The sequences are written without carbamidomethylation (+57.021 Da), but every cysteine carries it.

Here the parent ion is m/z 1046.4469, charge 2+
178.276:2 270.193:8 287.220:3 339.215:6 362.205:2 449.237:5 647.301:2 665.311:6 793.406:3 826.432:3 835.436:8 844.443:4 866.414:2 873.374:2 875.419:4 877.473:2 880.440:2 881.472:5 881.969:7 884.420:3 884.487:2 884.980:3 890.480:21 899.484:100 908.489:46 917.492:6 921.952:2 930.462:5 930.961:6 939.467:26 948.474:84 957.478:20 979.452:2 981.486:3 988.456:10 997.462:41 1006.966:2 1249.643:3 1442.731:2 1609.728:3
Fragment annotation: nothing assigned
Proposed sequence: none found
Measured neutral mass: 2090.879 Da

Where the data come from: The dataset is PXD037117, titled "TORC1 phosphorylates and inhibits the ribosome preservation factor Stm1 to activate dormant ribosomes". The study covers Saccharomyces cerevisiae and Homo sapiens. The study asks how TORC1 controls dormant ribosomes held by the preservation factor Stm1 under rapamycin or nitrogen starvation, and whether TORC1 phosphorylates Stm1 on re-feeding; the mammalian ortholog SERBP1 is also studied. Instrument = Orbitrap Fusion Lumos.